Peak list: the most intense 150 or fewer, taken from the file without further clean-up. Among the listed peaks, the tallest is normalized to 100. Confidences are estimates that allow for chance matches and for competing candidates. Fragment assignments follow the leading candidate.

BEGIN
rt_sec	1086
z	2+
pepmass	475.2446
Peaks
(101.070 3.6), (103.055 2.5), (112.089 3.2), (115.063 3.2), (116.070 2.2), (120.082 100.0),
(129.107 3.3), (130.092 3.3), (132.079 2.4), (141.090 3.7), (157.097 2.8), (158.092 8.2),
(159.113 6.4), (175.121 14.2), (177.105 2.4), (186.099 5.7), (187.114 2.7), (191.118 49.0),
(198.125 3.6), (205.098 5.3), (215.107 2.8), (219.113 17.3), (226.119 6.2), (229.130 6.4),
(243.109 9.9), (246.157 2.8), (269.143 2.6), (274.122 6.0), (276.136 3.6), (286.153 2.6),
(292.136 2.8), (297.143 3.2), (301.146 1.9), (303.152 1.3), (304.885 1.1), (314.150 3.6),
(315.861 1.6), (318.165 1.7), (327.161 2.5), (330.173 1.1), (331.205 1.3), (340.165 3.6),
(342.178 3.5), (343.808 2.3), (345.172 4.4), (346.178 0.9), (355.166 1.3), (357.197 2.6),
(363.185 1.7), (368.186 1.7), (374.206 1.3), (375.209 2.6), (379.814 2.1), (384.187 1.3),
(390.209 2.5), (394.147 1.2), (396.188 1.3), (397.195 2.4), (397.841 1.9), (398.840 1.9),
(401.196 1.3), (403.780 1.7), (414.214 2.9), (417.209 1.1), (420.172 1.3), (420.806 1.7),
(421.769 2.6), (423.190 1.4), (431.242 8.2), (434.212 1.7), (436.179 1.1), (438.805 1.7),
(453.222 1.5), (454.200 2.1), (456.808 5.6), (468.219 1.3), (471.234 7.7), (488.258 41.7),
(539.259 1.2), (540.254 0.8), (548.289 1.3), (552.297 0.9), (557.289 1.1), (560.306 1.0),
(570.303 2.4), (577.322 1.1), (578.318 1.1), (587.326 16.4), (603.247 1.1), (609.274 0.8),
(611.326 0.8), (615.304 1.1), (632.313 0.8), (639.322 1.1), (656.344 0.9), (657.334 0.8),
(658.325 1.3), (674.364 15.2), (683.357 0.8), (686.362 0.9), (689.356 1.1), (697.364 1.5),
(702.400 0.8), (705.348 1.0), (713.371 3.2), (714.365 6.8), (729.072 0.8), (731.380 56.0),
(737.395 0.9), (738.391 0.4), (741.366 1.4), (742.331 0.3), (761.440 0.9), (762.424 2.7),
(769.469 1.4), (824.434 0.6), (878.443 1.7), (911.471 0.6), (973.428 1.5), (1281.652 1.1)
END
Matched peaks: 175.121: y1+, 246.157: y2+, 431.242: y4+, 488.258: y5+, 587.326: y6+, 674.364: y7+, 731.380: y8+, 878.443: y9+, 219.113: b2+, 276.136: b3+, 158.092: y1-NH3+, 229.130: y2-NH3+, 414.214: y4-NH3+, 471.234: y5-NH3+, 570.303: y6-NH3+, 656.344: y7-H2O+, 657.334: y7-NH3+, 713.371: y8-H2O+, 714.365: y8-NH3+, 191.118: a2+, 157.097: int VG, 177.105: int FG-CO, 205.098: int FG, 243.109: int GGQ, 342.178: int VGGQ, 101.070: Q immonium, 112.089: R-NH3 immonium, 120.082: F immonium
Assignment: AFGSVGGQAR
How sure: 99%
Mods: none | Chemical formula: C40H64N14O13 | Calculated monoisotopic mass: 948.4777 Da | Bonds covered: 8 of 9 | Protein match: Glutamate-1-semialdehyde 2,1-aminomutase (hemL, Q8NT73) | Location: 33-42 | Order not shown by the fragments: G7-Q8

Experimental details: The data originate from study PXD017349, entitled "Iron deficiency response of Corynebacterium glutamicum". The specimen is from Corynebacterium glutamicum ATCC 13032. The sample: strain: ATCC 13032; genotype: wild type; material: cells; medium: glucose minimal medium; time: late exponential phase; treatment: regular iron; dose: 36 µM iron. Cleavage enzyme: trypsin. The mass spectrometer used for acquisition was TripleTOF 6600.